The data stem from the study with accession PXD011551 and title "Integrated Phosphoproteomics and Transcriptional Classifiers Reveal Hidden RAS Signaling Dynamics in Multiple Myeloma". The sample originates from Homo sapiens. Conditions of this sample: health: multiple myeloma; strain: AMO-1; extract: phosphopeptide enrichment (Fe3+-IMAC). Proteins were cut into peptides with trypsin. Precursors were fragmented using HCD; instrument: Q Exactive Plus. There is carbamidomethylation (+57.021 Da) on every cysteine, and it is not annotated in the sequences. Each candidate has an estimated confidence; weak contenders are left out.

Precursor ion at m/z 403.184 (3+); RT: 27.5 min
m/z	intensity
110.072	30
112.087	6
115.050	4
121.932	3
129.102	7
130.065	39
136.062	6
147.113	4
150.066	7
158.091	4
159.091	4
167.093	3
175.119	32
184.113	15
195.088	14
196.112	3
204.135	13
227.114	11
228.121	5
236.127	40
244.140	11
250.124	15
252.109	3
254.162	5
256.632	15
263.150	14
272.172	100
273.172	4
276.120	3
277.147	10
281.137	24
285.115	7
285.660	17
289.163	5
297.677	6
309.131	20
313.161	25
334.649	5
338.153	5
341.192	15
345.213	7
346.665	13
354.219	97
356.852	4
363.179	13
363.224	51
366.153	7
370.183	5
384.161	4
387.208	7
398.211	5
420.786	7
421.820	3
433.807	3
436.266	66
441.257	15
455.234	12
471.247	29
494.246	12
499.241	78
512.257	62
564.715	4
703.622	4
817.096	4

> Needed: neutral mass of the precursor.
A neutral mass of 1206.530 Da follows from (m/z − 1.00728) × 3.

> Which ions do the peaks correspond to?
b4-98 = 499.241, y6 = 512.257, imm(H) = 110.072, b3-98 = 313.161, int GGGH = 309.131, y6^2+ = 256.632, b4-98^2+ = 250.124, y3 = 341.192, y2 = 204.135, y5 = 455.234, b2 = 244.140, b2-17 = 227.114, y1-18 = 129.102, imm(R-17) = 112.087, y5^2+ = 228.121, y4 = 398.211, imm(W) = 159.091, y1 = 147.113, int GGH = 252.109

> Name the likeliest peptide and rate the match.
SRS[Phospho]WVGGGHGK - confident, 99%

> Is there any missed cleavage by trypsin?
1 missed, following R2.